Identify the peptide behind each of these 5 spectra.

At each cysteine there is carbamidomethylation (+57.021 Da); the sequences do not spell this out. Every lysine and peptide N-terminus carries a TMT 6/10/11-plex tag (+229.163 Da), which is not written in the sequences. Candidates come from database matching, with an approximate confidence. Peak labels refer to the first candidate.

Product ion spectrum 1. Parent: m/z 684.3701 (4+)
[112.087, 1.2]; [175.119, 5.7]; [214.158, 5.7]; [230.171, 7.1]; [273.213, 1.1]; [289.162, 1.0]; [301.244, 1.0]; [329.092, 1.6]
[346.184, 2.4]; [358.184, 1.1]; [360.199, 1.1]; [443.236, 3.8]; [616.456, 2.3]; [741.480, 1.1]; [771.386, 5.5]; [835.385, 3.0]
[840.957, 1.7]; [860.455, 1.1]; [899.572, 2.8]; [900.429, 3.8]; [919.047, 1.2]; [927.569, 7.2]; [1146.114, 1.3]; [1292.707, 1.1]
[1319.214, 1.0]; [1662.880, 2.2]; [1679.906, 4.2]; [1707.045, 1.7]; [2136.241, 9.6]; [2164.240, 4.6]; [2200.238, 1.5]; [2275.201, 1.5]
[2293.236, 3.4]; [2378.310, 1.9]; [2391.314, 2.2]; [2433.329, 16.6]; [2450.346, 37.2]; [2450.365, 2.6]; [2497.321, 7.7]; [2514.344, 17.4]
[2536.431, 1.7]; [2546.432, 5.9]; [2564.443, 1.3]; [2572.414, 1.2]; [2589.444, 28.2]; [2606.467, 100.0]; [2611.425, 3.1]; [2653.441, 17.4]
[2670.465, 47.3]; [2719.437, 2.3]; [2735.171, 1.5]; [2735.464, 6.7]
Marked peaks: 112.09 (imm R-NH3), 175.12 (y1), 230.17 (whole tag), 289.16 (y2), 360.20 (y3), 443.24 (y4-CH4SO), 771.39 (y7-CH4SO), 835.39 (y7), 900.43 (y8-CH4SO), 927.57 (b4-CH4SO), 1679.91 (y13-CH4SO), 1707.05 (b9-CH4SO), 2164.24 (b13-CH4SO)
Proposed sequence: M[Oxidation]KQEPVKPEEGRDM[Oxidation]ANR (strong, 90%)
Formula: C106[13C]12H199N30[15N]3O36S2

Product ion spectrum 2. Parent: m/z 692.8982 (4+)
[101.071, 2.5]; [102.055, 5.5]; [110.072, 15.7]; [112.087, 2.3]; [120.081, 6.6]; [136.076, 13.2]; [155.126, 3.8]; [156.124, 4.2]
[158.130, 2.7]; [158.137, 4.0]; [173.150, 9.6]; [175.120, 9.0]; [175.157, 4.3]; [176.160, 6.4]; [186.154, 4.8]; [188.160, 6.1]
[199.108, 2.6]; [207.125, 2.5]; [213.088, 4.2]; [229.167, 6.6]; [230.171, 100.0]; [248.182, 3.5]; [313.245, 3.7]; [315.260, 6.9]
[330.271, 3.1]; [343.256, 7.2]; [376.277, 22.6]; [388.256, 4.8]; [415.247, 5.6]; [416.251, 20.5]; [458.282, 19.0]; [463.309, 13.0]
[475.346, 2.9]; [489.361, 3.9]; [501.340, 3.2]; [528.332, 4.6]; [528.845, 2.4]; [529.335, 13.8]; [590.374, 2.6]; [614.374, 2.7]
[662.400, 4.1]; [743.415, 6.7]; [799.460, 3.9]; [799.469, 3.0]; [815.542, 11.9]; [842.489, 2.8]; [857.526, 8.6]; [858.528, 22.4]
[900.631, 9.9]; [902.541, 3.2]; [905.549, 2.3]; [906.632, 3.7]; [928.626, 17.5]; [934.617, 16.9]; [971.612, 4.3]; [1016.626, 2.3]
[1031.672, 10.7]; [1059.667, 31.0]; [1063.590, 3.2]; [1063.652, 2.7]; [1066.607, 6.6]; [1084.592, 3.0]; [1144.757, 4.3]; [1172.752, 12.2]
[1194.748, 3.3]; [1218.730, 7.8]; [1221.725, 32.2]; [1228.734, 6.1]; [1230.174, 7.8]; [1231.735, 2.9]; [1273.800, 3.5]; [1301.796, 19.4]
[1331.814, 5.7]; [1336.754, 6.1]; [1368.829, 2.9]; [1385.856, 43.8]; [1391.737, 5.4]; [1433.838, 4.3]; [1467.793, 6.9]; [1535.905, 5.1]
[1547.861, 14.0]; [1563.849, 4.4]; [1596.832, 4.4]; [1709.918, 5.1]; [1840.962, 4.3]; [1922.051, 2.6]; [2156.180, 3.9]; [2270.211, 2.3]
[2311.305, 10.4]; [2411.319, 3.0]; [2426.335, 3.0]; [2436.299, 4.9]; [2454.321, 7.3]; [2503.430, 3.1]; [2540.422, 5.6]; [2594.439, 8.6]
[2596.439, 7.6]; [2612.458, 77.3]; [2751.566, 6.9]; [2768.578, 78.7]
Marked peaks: 102.06 (imm E), 230.17 (whole tag), 315.26 (a1), 343.26 (b1), 376.28 (y1), 458.28 (b2), 463.31 (y2), 815.54 (b3), 900.63 (a4), 928.63 (b4), 934.62 (y4), 1031.67 (a5), 1059.67 (b5), 1063.65 (y5), 1144.76 (a6), 1172.75 (b6), 1221.73 (y7), 1273.80 (a7), 1301.80 (b7), 1336.75 (y8), 1467.79 (y9), 1547.86 (b9), 1596.83 (y10), 1709.92 (y11), 1840.96 (y12), 2311.31 (y14), 2426.34 (y15), 2768.58 (precursor)
Proposed sequence: IDKLMIEMDGTENKSK (very strong, 99%)
Formula: C109[13C]16H214N24[15N]4O36S2

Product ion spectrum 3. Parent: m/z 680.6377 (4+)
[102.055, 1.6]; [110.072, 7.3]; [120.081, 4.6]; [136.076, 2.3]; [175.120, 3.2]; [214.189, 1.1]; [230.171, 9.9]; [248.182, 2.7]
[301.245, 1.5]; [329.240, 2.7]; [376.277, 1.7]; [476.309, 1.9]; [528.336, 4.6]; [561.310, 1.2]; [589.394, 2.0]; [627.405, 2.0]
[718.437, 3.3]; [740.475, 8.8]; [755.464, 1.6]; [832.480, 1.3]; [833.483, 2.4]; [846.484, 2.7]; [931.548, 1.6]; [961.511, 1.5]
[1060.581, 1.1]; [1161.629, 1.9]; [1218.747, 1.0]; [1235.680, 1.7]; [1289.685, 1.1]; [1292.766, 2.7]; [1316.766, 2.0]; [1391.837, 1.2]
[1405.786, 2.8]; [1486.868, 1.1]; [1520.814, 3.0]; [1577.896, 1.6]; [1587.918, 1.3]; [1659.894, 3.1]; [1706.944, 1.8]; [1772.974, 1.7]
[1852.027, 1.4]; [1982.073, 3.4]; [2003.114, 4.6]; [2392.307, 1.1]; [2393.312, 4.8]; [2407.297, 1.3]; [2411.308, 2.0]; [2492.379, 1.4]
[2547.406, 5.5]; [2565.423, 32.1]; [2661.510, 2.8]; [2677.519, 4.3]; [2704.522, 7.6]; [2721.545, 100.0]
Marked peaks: 102.06 (imm E), 110.07 (imm H), 120.08 (imm F), 136.08 (imm Y), 175.12 (y1), 230.17 (whole tag), 301.25 (a1), 329.24 (b1), 476.31 (b2), 589.39 (b3), 718.44 (b4), 740.48 (y4), 832.48 (b5), 931.55 (b6)
Proposed sequence: VFLENVIRDAVTYTEHAKR (strong, 90%)
Formula: C117[13C]8H201N31[15N]2O34

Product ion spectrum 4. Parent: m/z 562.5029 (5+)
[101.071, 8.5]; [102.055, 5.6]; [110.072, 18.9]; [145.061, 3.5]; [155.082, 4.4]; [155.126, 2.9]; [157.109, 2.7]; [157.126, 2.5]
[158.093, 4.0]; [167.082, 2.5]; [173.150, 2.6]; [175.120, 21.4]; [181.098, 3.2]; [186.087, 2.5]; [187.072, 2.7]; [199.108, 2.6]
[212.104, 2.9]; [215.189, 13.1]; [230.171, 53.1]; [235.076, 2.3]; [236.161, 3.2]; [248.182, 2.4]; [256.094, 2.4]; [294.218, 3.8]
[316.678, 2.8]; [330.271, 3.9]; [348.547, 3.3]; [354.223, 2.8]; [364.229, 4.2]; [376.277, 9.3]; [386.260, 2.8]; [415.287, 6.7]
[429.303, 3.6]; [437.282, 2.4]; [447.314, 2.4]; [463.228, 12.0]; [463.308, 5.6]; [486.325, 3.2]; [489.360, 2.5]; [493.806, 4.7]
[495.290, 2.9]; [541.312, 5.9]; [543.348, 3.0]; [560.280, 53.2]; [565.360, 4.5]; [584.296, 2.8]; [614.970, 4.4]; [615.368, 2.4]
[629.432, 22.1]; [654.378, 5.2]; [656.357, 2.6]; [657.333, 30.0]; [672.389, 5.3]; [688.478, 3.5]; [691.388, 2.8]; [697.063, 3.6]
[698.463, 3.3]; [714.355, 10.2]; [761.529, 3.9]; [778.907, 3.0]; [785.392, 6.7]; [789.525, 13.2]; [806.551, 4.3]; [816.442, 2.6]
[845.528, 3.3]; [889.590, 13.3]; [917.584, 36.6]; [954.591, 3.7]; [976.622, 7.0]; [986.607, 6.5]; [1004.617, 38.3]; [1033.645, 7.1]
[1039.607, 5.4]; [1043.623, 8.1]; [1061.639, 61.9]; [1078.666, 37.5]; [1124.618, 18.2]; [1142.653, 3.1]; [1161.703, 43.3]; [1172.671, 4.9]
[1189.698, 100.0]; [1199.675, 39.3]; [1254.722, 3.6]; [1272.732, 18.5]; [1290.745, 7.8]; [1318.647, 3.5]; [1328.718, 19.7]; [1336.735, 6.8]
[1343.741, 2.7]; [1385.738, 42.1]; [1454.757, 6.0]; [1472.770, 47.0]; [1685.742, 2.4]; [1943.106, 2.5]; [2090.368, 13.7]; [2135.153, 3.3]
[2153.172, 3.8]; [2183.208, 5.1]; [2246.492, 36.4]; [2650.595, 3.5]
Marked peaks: 101.07 (imm Q), 102.06 (imm E), 145.06 (int. SG), 155.08 (int. GP), 157.11 (y1-H2O), 158.09 (y1-NH3), 175.12 (y1), 186.09 (int. GQ), 187.07 (int. GE), 212.10 (int. PGG), 230.17 (whole tag), 235.08 (int. M[Oxidation]S), 294.22 (b1++), 386.26 (b3-H2O++), 415.29 (int. GK), 429.30 (int. KA), 463.23 (y5), 486.33 (int. GKA), 493.81 (b5-H2O++), 543.35 (int. GKAG), 560.28 (y6), 615.37 (int. EGKA), 657.33 (y7), 688.48 (b2), 714.36 (y8), 761.53 (a3), 785.39 (y9), 789.53 (b3), 889.59 (a4), 917.58 (b4), 976.62 (a5), 986.61 (b5-H2O), 1004.62 (b5), 1033.65 (a6), 1043.62 (b6-H2O), 1061.64 (b6), 1142.65 (y10), 1161.70 (a7), 1172.67 (b7-NH3), 1189.70 (b7), 1199.68 (y11), 1272.73 (b8-CH4SO), 1328.72 (y12), 1336.74 (b8), 1385.74 (y13), 1454.76 (y14-H2O), 1472.77 (y14), 2135.15 (b15-NH3)
Proposed sequence: KTTQSGQM[Oxidation]SGEGKAGPPGGSSR (very strong, 99%)
Formula: C107[13C]12H201N32[15N]3O40S

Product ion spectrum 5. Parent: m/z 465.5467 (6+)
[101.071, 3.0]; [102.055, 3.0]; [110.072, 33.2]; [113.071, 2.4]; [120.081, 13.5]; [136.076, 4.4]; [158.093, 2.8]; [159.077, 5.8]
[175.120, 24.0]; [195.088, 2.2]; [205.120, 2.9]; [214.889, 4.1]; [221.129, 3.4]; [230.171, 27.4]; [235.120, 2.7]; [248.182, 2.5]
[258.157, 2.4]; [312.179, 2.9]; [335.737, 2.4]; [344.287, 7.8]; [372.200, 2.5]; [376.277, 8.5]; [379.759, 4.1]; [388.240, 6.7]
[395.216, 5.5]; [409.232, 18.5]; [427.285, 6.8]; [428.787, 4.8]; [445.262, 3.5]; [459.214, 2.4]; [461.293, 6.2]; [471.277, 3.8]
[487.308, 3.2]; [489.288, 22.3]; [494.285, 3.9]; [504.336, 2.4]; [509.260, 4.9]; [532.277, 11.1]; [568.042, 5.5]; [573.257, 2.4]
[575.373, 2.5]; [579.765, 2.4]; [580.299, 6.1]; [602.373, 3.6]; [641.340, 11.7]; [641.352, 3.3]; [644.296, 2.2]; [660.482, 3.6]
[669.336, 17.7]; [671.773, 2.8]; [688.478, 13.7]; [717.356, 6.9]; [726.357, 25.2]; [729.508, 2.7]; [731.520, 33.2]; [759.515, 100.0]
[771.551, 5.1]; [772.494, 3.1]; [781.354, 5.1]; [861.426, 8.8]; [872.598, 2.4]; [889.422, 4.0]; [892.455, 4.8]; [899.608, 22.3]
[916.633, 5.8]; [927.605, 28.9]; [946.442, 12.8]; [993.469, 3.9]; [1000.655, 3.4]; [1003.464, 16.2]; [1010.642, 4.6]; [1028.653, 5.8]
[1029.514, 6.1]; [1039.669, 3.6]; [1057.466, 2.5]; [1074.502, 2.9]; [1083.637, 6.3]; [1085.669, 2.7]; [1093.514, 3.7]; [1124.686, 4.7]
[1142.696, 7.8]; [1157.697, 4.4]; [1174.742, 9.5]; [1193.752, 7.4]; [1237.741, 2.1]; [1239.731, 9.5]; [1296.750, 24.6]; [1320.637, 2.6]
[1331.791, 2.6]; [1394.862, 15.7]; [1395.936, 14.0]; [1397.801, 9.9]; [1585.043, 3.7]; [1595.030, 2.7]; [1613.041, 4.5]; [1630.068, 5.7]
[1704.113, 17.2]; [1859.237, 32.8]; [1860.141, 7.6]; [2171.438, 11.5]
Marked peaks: 110.07 (imm H), 120.08 (imm F), 136.08 (imm Y), 158.09 (y1-NH3), 175.12 (y1), 230.17 (whole tag), 258.16 (y2-CH4SO), 395.22 (y3-CH4SO), 459.21 (y3), 494.29 (y4-CH4SO), 532.28 (b4), 641.34 (a5), 641.35 (y5-CH4SO), 669.34 (b5), 726.36 (b6), 861.43 (a7), 889.42 (b7), 892.46 (y8-CH4SO), 946.44 (b8), 1003.46 (b9), 1029.51 (y9-CH4SO), 1074.50 (b10), 1093.51 (y9), 1320.64 (y12-CH4SO)
Proposed sequence: GMGGHGYGGAGDASSGFHGGHFVHM[Oxidation]R (strong, 90%)
Formula: C116[13C]4H171N38[15N]O35S2

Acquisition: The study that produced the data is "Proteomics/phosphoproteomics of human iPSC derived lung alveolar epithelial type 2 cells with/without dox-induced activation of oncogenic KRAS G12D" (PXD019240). Source species: Homo sapiens. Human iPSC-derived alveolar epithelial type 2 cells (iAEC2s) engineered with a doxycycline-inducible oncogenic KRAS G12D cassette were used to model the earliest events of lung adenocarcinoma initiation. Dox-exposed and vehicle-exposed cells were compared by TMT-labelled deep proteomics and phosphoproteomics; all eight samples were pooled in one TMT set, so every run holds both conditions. Proteins were subjected to digestion with trypsin. Analysis was carried out on Q Exactive HF-X. Charge deconvolution was applied to those fragments whose charge was readable.